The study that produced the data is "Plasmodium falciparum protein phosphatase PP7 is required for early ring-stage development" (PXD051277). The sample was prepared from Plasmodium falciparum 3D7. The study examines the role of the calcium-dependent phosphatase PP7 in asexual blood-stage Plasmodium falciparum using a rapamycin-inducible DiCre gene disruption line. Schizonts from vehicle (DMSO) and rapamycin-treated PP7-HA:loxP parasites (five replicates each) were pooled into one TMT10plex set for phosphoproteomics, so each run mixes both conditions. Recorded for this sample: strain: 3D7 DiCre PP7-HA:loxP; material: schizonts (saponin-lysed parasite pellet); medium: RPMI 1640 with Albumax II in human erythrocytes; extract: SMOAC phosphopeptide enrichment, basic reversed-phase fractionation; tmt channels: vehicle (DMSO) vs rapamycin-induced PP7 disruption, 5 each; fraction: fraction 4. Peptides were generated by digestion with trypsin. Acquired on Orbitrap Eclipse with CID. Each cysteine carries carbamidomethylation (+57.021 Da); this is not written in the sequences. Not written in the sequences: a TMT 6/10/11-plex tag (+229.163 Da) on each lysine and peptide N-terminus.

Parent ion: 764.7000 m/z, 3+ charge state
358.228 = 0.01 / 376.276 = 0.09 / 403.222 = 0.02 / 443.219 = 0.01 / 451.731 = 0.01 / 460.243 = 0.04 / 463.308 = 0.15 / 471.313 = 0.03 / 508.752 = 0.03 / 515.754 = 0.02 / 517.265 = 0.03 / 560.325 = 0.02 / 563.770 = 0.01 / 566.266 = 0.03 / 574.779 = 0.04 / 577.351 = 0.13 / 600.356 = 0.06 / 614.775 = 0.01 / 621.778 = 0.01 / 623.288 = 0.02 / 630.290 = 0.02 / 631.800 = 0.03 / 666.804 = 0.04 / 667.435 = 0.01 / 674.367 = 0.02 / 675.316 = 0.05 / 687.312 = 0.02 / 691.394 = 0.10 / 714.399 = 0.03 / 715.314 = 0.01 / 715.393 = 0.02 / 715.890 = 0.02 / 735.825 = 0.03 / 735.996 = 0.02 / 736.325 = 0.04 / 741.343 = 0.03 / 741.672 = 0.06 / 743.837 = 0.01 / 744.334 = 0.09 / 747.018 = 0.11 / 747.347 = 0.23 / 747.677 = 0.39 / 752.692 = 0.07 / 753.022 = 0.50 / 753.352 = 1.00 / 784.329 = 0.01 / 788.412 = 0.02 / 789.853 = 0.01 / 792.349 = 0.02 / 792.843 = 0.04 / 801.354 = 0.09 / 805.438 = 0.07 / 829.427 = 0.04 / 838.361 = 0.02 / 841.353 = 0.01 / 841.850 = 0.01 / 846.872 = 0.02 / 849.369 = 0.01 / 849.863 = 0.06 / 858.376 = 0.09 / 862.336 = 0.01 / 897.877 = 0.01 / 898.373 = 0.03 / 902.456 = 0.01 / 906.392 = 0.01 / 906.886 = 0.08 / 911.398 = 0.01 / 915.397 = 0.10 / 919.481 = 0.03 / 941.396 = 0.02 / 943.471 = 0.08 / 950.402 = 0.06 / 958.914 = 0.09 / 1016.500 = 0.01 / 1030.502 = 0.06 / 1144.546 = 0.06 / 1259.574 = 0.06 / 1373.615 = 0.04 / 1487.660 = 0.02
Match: QIENDNSNDNNNNNSK
Reliability: almost certain
Lower-ranked matches: none close
PTMs: only the fixed ones
Chemical formula: C84[13C]8H148N28[15N]2O38
Calculated monoisotopic mass: 2291.0780 Da
Precursor error: +0.1 ppm
Matched intensity: 31%
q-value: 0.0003
Neutral mass: 2291.078 Da
Annotation: 358.228 -> b1, 376.276 -> y1, 403.222 -> y5^2, 451.731 -> y6-NH3^2, 460.243 -> y6^2, 463.308 -> y2, 471.313 -> b2, 508.752 -> y7-NH3^2, 517.265 -> y7^2, 560.325 -> y3-NH3, 566.266 -> y8-NH3^2, 574.779 -> y8^2, 577.351 -> y3, 600.356 -> b3, 623.288 -> y9-NH3^2, 631.800 -> y9^2, 666.804 -> y10-NH3^2, 674.367 -> y4-NH3, 675.316 -> y10^2, 691.394 -> y4, 714.399 -> b4, 788.412 -> y5-NH3, 789.853 -> y12^2, 805.438 -> y5, 829.427 -> b5, 838.361 -> y13-NH3^2, 846.872 -> y13^2, 902.456 -> y6-NH3, 911.398 -> y14^2, 919.481 -> y6, 943.471 -> b6, 1016.500 -> y7-NH3, 1030.502 -> b7, 1144.546 -> b8, 1259.574 -> b9, 1373.615 -> b10, 1487.660 -> b11